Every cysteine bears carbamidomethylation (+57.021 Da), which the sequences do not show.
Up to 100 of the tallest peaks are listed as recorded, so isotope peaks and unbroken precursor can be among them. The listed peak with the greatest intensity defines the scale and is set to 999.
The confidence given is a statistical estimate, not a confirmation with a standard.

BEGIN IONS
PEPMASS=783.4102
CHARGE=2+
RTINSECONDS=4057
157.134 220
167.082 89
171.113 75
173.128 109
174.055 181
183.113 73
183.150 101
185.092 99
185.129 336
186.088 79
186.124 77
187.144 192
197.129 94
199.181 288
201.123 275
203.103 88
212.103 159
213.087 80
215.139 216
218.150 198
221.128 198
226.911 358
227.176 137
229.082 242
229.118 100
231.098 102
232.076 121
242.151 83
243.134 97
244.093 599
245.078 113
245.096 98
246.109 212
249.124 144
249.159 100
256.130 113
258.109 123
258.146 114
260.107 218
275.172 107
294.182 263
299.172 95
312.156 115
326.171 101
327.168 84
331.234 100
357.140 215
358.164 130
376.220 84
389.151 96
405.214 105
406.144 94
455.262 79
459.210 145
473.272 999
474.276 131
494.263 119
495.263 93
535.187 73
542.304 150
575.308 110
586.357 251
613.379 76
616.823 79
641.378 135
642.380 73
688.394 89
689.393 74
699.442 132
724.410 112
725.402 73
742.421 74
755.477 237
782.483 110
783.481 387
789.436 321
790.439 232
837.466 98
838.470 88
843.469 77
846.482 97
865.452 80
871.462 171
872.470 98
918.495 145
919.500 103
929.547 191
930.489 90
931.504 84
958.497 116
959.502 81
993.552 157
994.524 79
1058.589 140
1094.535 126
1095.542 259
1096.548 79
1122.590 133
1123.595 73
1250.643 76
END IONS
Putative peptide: LAMQEFM[+15.9949]ILPTGAK, probability 99%
PTMs: oxidation on M7 | Chemical formula: C70H116N16O20S2 | Source protein: Enolase (O02654) | Position in protein: 163-176 | Precursor neutral mass: 1564.806 Da
Peak assignments:
ion	m/z
y5	473.272
b2	185.129
y2-17	201.123
y6	586.357
a2	157.134
y2	218.150
y9-64	929.547
y9	993.552
y10-64	1058.589
y10	1122.590
y7	699.442
y5 M+1	474.276
y3-17	258.146
internal-PTG	256.130
y8-64	782.483
y3	275.172
y8	846.482
internal-MQE	389.151
internal-PTGA	327.168
y4	376.220
y11-18^2	616.823
y5-18	455.262
y11	1250.643
y10 M+1	1123.595

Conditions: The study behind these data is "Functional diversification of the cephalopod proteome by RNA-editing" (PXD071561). The sample was sourced from Doryteuthis pealeii. The study examines how extensive ADAR-mediated RNA editing in the squid Doryteuthis pealeii diversifies its proteome. Recoded peptides were measured by quantitative proteomics, together with acetylation, ADP-ribosylation and ubiquitin enrichments and matching abundance runs, to assess effects on protein stability, localization, modifications and activity. Digestion: trypsin. The peptide ions were fragmented by HCD; the mass spectrometer was Orbitrap Exploris 480.